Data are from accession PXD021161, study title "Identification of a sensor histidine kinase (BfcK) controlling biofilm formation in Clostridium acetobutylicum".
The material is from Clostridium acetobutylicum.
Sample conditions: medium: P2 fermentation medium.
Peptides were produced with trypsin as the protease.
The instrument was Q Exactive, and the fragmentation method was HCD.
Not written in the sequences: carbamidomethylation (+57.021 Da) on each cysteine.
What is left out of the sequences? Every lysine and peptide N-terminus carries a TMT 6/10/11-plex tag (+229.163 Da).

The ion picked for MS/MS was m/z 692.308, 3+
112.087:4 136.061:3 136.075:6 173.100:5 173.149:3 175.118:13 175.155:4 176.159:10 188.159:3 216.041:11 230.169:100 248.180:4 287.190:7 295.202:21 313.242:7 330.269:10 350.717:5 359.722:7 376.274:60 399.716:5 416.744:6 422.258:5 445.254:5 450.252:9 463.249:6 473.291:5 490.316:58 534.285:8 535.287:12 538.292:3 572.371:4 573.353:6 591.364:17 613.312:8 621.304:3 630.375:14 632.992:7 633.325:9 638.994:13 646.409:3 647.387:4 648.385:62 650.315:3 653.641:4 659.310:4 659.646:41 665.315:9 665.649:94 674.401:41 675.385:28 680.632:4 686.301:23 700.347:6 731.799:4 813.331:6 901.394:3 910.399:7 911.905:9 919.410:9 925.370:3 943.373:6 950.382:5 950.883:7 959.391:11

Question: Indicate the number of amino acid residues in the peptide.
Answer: 12 residues.

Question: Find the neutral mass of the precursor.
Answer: Taking the proton mass 1.00728 off the m/z and then multiplying by 3 gives 2073.902 Da.

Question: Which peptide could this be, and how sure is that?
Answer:
1. GYYSY(ph)Y(ph)GNEGKR (firm)

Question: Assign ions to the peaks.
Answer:
112.087	imm R-17
136.075	imm Y
175.118	y1
216.041	imm Y(ph)
230.169	whole tag
287.190	b1
295.202	y3^2
350.717	y4-18^2
359.722	y4^2
416.744	y5^2
422.258	a2
445.254	y6^2
450.252	b2
572.371	y3-17
613.312	b3
659.646	p-98^3
686.301	p-18^3
700.347	b4
731.799	y9^2
813.331	y10^2
925.370	b5-18
943.373	b5